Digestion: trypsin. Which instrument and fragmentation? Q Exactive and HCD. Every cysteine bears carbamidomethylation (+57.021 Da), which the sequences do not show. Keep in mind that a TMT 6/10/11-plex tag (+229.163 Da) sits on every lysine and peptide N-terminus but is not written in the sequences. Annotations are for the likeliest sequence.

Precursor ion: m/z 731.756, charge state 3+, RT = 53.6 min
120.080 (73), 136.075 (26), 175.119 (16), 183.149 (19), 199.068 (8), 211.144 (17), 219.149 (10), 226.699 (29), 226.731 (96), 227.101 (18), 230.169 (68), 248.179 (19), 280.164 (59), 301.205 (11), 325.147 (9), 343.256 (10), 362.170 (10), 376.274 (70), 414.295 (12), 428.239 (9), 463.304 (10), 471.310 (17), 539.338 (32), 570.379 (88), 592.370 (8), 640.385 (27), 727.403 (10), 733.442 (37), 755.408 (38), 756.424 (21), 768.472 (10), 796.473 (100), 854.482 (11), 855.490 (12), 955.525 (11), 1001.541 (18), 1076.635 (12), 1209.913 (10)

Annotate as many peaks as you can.
y1 +K = 376.274, y2 +Y = 539.338, y3 +T = 640.385, y4 +D = 755.408, y5 +V = 854.482, y6 +F = 1001.541, b1 +A = 301.205, b2 +I = 414.295, b3 +G = 471.310, b4 +V = 570.379, b6 +PE = 796.473, a6 = 768.472, PL-CO internal = 183.149, PL internal = 211.144, PE internal = 227.101, FVD internal = 362.170, imm(F) = 120.080, imm(Y) = 136.075, intact tag = 230.169, y4 13C = 756.424, y5 13C = 855.490

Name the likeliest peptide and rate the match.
{"AIGVPEPLSVFVDTYK": "99%"}

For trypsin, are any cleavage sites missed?
Missed sites: 0.